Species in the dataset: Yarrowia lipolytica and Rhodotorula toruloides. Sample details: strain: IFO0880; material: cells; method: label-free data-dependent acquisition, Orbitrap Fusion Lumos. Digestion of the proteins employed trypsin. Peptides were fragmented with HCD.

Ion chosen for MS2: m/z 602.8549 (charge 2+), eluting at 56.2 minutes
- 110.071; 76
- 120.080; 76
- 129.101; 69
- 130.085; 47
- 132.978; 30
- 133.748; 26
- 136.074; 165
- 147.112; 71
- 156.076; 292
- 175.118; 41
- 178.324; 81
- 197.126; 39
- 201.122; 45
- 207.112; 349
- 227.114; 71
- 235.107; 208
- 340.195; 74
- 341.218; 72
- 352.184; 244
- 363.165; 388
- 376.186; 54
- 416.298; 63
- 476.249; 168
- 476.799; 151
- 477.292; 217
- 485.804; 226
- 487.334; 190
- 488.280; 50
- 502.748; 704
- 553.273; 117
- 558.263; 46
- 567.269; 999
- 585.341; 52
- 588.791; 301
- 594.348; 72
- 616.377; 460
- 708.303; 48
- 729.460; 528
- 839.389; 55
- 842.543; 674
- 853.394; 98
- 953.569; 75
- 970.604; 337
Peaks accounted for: 147.112 -> y1 +K | 416.298 -> y3 +LR | 487.334 -> y4 +A | 616.377 -> y5 +E | 729.460 -> y6 +L | 842.543 -> y7 +L | 970.604 -> y8 +Q | 485.804 -> y8^2 | 235.107 -> b2 +AY | 363.165 -> b3 +Q | 476.249 -> b4 +L | 129.101 -> y1-H2O | 130.085 -> y1-NH3 | 953.569 -> y8-NH3 | 476.799 -> y8-H2O^2 | 477.292 -> y8-NH3^2 | 207.112 -> a2 | 136.074 -> imm. Y
First choice: AYQLLEALRK [very strong]
PTMs: none
Chemical formula: C55H93N15O15
Calculated mass: 1203.6976 Da
Precursor error: -1.9 ppm
Bond coverage: 7 of 9
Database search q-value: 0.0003